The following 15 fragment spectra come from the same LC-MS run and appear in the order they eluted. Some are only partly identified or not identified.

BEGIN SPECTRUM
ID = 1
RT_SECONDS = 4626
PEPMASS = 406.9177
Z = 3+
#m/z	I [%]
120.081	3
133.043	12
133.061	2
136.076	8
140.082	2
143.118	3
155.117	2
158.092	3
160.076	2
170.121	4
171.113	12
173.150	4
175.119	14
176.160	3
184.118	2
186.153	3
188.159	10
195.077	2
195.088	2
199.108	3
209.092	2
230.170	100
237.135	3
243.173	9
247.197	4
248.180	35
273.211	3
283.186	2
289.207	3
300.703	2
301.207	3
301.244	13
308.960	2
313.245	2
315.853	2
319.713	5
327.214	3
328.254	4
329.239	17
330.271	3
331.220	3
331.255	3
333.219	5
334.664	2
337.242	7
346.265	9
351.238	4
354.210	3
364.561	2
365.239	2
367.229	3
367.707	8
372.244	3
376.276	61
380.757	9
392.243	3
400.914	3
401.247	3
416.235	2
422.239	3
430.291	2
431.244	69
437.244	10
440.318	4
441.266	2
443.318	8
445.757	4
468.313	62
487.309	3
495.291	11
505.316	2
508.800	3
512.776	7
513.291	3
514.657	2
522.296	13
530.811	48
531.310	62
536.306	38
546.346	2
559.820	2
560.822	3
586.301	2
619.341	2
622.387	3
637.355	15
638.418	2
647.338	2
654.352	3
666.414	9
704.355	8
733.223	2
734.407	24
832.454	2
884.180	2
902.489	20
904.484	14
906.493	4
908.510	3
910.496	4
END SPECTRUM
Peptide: none found

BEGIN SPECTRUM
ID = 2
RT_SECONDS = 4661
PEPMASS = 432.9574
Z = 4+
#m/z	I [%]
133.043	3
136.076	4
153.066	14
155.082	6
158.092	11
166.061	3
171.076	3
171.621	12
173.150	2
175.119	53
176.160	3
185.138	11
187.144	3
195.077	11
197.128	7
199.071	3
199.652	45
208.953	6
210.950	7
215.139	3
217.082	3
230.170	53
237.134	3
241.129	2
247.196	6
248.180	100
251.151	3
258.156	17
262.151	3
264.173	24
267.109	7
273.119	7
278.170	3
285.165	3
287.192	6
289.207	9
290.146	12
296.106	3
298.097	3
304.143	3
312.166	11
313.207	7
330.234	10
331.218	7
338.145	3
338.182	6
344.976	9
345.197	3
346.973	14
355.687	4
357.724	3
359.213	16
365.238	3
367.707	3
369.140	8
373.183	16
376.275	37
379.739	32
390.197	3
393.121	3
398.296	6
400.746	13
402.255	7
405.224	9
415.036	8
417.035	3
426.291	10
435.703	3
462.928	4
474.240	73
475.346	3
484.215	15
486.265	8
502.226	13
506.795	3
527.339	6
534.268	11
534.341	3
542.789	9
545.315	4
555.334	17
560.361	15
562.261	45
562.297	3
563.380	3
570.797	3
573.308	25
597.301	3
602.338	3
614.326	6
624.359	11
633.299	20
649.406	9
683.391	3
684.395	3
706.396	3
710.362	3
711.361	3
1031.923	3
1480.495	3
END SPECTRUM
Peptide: unassigned

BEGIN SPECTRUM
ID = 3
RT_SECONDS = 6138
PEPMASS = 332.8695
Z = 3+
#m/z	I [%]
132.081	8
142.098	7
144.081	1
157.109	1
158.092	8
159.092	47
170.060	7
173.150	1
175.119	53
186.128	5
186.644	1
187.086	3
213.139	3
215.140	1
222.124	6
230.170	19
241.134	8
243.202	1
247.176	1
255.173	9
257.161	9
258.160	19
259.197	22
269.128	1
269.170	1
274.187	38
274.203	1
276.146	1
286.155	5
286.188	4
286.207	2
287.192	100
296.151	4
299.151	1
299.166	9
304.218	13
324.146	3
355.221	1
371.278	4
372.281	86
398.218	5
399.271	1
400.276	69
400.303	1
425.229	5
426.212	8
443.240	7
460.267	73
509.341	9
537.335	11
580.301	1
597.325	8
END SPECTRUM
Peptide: unidentified

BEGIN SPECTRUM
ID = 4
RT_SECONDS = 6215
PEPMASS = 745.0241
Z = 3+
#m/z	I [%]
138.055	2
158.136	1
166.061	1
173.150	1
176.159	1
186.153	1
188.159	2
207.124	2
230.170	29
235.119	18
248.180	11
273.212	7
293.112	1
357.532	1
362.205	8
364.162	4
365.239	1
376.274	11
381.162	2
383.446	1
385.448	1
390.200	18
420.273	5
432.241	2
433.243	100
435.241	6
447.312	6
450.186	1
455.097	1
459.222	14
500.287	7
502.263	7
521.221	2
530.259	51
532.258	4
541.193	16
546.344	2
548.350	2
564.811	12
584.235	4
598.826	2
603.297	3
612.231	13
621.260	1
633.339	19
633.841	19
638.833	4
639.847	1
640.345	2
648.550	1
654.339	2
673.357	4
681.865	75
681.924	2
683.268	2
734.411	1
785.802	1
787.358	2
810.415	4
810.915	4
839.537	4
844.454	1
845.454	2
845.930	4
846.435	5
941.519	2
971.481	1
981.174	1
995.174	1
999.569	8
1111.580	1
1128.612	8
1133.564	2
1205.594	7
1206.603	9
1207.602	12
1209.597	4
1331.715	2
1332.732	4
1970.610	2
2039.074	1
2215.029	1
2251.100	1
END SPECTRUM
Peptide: no peptide assigned

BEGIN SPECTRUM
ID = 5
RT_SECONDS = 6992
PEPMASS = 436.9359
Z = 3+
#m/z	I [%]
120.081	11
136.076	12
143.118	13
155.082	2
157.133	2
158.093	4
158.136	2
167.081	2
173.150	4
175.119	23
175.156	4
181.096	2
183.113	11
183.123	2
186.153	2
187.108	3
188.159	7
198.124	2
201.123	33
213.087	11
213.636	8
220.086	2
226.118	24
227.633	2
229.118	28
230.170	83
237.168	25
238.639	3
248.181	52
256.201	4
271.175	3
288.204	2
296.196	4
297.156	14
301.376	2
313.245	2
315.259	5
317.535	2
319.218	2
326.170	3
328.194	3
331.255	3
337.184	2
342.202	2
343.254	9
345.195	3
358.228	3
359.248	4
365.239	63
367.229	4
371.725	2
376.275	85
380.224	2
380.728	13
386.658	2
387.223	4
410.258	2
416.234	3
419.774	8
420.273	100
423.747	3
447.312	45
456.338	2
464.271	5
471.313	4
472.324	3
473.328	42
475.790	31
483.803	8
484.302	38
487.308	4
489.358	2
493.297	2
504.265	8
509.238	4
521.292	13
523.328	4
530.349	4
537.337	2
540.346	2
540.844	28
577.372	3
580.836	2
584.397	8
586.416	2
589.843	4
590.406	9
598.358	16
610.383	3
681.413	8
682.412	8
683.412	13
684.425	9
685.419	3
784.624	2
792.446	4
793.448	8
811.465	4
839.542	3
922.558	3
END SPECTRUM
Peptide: none found

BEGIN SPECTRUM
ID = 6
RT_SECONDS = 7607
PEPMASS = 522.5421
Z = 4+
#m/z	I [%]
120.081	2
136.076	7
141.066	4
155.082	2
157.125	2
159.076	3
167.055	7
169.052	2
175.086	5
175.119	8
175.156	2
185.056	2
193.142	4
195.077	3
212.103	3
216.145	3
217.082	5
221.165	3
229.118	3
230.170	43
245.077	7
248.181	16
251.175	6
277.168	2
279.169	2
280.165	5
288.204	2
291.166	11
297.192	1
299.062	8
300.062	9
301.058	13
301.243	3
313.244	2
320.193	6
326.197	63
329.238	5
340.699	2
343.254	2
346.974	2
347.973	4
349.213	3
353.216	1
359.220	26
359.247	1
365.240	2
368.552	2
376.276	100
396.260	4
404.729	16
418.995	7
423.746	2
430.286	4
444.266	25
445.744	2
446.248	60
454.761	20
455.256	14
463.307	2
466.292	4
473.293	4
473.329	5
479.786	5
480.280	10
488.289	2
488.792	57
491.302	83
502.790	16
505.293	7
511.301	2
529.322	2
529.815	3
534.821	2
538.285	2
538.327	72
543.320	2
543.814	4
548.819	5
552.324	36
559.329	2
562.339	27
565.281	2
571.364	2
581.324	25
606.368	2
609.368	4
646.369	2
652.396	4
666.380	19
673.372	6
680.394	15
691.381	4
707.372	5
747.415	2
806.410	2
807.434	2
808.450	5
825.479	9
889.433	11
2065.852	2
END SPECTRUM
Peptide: unknown

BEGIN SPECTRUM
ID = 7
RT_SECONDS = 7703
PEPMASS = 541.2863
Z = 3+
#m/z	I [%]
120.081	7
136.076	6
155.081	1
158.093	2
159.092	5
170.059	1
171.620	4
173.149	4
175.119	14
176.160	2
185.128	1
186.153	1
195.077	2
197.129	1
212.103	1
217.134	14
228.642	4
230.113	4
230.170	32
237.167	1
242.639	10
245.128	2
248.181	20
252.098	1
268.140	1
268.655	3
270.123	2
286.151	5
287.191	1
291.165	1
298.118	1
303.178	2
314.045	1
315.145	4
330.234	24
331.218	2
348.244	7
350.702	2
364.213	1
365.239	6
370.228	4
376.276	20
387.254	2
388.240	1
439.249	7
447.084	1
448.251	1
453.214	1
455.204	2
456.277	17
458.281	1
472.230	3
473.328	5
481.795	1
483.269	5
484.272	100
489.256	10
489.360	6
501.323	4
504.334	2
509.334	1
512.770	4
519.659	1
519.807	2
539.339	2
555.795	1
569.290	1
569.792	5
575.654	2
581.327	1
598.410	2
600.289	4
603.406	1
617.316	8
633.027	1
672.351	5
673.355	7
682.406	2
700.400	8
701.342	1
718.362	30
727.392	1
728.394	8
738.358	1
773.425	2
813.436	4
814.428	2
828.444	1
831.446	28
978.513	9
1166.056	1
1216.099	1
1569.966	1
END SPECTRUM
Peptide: unassigned

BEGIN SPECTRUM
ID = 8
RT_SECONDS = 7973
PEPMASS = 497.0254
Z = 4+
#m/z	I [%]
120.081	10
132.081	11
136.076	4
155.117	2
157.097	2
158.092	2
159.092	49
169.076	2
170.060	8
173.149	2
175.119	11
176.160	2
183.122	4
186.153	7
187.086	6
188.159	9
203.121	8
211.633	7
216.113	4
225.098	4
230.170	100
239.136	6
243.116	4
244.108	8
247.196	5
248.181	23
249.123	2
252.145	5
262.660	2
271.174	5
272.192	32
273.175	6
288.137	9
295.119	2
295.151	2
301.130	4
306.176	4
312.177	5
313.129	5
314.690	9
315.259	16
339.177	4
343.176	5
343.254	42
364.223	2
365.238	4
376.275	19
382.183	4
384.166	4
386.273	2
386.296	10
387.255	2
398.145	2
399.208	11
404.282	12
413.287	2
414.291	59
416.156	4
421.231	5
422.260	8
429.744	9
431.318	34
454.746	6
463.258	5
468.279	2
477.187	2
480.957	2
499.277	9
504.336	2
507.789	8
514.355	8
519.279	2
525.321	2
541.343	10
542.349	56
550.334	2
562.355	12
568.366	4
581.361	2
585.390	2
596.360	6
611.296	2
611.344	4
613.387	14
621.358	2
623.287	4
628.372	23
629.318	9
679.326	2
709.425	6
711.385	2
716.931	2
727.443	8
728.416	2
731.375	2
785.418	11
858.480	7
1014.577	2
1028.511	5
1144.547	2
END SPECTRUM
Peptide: none found

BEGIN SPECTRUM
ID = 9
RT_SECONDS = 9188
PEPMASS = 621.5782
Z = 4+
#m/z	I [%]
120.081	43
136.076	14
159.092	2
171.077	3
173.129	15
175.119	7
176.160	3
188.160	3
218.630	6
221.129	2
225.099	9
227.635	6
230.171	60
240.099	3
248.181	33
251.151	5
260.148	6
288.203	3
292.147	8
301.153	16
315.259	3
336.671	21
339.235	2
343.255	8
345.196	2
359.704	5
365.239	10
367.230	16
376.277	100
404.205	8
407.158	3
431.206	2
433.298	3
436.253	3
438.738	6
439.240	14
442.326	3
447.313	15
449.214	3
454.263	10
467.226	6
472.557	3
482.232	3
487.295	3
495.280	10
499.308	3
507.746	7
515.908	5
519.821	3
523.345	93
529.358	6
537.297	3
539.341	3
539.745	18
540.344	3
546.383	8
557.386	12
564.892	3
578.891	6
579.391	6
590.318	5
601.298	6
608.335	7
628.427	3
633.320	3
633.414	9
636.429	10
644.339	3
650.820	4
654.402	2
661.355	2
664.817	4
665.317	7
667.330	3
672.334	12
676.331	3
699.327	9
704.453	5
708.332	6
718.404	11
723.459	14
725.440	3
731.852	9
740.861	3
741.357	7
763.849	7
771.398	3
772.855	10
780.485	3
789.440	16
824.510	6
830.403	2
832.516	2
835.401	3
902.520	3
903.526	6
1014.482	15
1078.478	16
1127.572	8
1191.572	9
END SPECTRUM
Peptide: not identified

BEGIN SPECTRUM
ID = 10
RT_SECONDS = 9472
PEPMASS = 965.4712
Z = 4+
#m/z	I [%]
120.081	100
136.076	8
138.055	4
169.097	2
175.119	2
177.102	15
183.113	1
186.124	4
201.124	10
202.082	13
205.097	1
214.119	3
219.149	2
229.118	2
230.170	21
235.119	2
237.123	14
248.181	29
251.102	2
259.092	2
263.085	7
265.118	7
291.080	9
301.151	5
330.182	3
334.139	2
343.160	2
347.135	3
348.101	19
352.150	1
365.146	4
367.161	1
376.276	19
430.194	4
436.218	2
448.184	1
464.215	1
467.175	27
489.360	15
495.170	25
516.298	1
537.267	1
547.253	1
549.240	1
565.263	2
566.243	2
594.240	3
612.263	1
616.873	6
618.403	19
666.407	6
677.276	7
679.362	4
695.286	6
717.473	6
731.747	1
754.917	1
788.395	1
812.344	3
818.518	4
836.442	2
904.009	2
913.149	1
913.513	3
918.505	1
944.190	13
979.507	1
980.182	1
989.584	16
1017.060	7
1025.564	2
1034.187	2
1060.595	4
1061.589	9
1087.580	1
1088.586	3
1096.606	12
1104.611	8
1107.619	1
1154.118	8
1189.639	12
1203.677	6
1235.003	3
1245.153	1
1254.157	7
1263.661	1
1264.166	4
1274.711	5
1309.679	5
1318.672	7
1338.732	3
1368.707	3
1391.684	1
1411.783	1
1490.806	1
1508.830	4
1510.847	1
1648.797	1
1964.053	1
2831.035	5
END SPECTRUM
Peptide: [TMT6plex]-C[Carbamidomethyl]FGFVTYSNVEEADAAMAASPHAVDGNTVELK[TMT6plex] (90%)
From protein: Heterogeneous nuclear ribonucleoprotein A0 (HNRNPA0, Q13151)
Taxon: Homo sapiens
Assigned peaks:
120.081,imm(F)
136.076,imm(Y)
230.170,tag ion
301.151,internal-SNV
334.139,internal-TYS-H2O
343.160,internal-NVE
347.135,internal-YSN-H2O
352.150,internal-TYS
365.146,internal-YSN
376.276,y1
430.194,internal-SNVE
464.215,internal-YSNV
489.360,y2
537.267,b2
618.403,y3
717.473,y4
754.917,y12²⁺
818.518,y5
989.584,y7
1087.580,y8-NH3
1104.611,y8
1203.677,y9
1274.711,y10
1411.783,y11
1490.806,y12-H2O
1508.830,y12

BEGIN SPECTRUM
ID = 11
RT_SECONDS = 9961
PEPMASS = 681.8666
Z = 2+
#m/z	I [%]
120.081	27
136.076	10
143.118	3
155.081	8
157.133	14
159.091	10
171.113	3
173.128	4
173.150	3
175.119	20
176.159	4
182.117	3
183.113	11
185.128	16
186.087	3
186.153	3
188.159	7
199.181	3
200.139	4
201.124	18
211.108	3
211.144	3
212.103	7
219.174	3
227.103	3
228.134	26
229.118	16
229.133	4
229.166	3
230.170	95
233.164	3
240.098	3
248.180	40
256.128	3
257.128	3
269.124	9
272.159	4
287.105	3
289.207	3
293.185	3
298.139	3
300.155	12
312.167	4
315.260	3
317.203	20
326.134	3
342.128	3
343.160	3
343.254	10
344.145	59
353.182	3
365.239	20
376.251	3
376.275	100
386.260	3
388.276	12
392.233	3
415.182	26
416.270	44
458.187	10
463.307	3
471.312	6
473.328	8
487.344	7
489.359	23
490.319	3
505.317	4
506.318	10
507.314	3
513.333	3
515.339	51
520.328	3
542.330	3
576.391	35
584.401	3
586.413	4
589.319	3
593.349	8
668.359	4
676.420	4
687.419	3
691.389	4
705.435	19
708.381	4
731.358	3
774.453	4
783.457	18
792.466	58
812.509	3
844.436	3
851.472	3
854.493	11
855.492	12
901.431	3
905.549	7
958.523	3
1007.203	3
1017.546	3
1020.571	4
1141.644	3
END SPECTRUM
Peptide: no confident match

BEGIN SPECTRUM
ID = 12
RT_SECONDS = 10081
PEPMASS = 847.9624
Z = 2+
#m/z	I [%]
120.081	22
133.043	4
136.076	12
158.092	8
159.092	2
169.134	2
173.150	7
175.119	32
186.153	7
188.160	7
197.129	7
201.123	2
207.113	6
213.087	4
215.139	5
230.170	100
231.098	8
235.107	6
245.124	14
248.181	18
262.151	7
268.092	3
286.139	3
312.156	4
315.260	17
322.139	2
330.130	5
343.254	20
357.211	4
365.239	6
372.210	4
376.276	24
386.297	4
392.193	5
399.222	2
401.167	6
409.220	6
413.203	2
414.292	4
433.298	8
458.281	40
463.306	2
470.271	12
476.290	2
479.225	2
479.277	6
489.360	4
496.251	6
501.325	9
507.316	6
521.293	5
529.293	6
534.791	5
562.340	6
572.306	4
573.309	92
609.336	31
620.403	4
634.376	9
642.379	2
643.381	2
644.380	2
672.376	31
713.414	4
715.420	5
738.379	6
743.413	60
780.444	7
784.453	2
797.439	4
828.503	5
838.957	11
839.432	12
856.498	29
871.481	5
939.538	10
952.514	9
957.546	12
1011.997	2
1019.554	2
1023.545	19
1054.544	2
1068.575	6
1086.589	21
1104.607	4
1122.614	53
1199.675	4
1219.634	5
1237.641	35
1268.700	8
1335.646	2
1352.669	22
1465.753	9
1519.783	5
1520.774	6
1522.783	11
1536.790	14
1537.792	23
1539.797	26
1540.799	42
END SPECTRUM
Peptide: unknown
Part of the spectrum fits: [TMT6plex]-NGQLAASVETAGDSELFLMK[TMT6plex], 3+, precursor 847.12. Ions: y1 376.276, y2 507.316, b3 529.293, y3 620.403, b4 642.379, b5 713.414, b6 784.453, b7 871.481

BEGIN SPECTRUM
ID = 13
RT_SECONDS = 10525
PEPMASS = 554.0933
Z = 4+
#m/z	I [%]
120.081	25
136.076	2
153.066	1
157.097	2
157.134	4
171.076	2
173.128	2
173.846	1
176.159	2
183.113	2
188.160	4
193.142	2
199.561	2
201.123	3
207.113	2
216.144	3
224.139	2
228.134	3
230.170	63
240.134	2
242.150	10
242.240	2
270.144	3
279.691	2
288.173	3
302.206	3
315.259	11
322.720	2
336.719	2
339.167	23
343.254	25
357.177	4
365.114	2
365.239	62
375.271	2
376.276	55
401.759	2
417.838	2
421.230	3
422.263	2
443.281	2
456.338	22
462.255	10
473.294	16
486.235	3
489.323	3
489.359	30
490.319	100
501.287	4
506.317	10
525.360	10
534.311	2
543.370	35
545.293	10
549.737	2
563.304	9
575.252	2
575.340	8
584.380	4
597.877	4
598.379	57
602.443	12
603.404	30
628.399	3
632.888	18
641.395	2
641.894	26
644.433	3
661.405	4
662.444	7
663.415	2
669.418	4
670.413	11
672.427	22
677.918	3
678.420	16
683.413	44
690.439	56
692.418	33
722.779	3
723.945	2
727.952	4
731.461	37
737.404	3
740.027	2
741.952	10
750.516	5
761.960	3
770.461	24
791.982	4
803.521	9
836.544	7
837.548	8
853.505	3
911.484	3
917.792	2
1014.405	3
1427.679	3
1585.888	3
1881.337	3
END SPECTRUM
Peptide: no reliable match

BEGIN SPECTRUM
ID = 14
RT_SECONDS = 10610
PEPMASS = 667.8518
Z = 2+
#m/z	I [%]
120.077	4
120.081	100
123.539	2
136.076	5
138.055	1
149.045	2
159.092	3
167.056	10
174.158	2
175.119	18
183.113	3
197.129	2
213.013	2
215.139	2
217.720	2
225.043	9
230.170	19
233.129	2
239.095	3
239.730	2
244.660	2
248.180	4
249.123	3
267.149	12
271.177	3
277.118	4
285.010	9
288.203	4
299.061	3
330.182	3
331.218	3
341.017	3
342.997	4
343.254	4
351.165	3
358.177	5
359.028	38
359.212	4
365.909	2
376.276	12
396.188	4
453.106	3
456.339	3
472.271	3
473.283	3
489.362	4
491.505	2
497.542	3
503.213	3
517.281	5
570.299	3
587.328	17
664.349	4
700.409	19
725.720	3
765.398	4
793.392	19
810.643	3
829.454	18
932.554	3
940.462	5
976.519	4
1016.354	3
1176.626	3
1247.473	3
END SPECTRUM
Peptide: no confident match

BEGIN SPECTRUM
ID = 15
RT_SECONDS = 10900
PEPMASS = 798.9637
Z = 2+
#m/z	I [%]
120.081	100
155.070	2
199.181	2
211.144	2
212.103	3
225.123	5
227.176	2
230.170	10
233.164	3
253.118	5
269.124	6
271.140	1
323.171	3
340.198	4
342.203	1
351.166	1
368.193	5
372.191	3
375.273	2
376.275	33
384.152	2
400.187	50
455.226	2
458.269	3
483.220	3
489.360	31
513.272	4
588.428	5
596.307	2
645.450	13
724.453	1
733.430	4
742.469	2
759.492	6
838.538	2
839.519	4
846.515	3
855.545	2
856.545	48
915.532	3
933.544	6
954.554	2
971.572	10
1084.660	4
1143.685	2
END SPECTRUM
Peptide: no reliable match

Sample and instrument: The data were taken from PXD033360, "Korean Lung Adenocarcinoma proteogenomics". Organism: Homo sapiens. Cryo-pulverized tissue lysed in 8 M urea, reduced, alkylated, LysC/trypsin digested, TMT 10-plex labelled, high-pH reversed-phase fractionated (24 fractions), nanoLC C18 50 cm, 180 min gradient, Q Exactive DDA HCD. Experimental condition: material: lung tissue; clinical group: never-smoker lung adenocarcinoma without EGFR or ALK alteration; extract: tryptic peptides, high-pH reversed-phase fraction, global proteome; fraction: 13. Protein cleavage by trypsin. Instrument: Q Exactive, HCD.